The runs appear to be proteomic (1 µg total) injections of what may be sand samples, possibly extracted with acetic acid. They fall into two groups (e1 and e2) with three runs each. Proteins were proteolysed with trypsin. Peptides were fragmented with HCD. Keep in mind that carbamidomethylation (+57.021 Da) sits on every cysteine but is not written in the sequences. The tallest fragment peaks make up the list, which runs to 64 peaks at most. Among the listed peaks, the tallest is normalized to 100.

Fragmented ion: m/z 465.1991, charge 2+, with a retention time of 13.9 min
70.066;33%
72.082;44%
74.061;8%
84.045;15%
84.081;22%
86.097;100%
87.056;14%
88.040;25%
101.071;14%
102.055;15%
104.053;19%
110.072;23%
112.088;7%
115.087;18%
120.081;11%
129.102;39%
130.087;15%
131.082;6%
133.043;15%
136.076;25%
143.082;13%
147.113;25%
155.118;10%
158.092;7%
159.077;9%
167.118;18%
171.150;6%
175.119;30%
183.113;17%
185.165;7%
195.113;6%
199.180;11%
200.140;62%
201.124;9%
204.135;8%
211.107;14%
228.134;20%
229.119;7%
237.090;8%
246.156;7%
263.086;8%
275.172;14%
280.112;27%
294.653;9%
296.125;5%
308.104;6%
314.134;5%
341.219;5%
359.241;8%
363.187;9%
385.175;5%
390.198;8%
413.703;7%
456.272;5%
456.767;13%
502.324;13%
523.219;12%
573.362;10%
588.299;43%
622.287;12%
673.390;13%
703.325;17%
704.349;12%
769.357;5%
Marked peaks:
72.082 → imm(V)
84.045 → imm(E-18)
84.081 → imm(K-17)
102.055 → imm(E)
120.081 → imm(F)
129.102 → y1-18
130.087 → y1-17
133.043 → a1
147.113 → y1
280.112 → a2
308.104 → b2
363.187 → y3
523.219 → y4
622.287 → y5
769.357 → y6
Rank 1: CFVCSEK [99%]
Elemental formula: C38H60N10O13S2
Monoisotopic mass: 928.3783 Da
Precursor mass error: +5.8 ppm
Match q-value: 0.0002
Order not shown by the fragments: S5-E6